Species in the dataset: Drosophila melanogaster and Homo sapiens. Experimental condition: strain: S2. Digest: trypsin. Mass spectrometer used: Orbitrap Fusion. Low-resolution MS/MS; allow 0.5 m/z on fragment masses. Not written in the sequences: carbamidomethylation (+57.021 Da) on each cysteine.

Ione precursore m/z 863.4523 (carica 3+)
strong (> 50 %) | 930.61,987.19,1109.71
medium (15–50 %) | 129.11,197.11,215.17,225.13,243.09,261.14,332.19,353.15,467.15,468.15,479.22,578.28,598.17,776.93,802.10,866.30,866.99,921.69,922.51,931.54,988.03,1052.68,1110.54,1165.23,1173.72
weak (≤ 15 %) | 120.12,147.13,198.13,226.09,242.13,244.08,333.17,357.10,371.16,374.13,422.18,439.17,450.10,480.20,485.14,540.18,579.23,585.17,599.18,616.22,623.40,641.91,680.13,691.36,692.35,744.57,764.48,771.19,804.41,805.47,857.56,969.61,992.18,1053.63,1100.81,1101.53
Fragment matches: 147.13 -> y1 +K; 261.14 -> y2 +N; 332.19 -> y3 +A; 479.22 -> y4 +F; 578.28 -> y5 +V; 691.36 -> y6 +L; 804.41 -> y7 +L; 623.40 -> y11++; 680.13 -> y12++ +L; 744.57 -> y13++ +E; 802.10 -> y14++ +D; 866.30 -> y15++ +E; 930.61 -> y16++ +Q; 987.19 -> y17++ +L; 1052.68 -> y18++ +M; 1109.71 -> y19++ +N; 1173.72 -> y20++ +Q; 371.16 -> b3 +ELQ; 485.14 -> b4 +N; 616.22 -> b5 +M; 1101.53 -> b9; 129.11 -> y1-H2O; 921.69 -> y16-H2O++; 225.13 -> b2-H2O; 353.15 -> b3-H2O; 467.15 -> b4-H2O; 598.17 -> b5-H2O; 215.17 -> a2; 243.09 -> b2 or y2-H2O; 120.12 -> imm F; 480.20 -> y4 isotope; 579.23 -> y5 isotope; 599.18 -> b5-H2O isotope; 692.35 -> y6 isotope; 805.47 -> y7 isotope
Likeliest peptide: ELQNMLQEDELRDAVLLVFANK
Estimated confidence: 0.99
Alternatives: none close
Chemical formula: C113H186N30O37S
Monoisotopic mass: 2587.3316 Da
Precursor error: +1.3 ppm
Bonds covered: 17 of 21
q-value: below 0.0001
Protein match: ADP ribosylation factor 4 (Arf4, P40945)
Position in protein: 106-127
Species: Drosophila melanogaster
Neutral mass: 2587.335 Da
Residues the ladder does not order: E1-L2, R12-V15